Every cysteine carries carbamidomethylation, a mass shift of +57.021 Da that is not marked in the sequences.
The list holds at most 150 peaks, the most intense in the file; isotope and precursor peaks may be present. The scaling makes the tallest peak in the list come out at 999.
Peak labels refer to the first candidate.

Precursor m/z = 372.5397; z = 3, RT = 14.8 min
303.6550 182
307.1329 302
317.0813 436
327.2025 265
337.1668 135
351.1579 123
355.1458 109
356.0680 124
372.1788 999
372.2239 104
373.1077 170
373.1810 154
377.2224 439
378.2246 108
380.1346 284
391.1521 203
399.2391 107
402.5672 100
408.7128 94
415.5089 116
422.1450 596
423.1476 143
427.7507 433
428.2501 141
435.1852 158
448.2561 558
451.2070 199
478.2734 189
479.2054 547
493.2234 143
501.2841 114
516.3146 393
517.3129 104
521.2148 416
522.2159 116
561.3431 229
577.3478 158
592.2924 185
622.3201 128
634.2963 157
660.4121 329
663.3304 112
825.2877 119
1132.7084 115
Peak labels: y3 377.2224 | y4 448.2561 | y5 561.3431 | y6 660.4121 | y7^2 399.2391 | y8^2 427.7507 | y9^2 501.2841 | y3 isotope 378.2246 | y8^2 isotope 428.2501
Candidates: {"NFGHVLAVMK": "99%"}
Molecular formula: C51H82N14O12S
Monoisotopic mass: 1114.5957 Da
Matched intensity: 24%
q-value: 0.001

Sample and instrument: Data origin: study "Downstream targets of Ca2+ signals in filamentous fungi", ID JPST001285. The study asks how calcium signals in hyphae of the filamentous fungus Aspergillus nidulans are passed to downstream targets. GFP- or RFP-tagged calmodulin and the calmodulin-dependent kinases CmkA, CmkB and CmkC were immunoprecipitated, and co-precipitating proteins were identified by LC-MS/MS against an untagged wild type control. This dataset holds two runs from the CmkC pull-down. Sample details: organism: Aspergillus nidulans. Proteolysis: trypsin. Acquisition details: instrument Q Exactive, fragmentation HCD.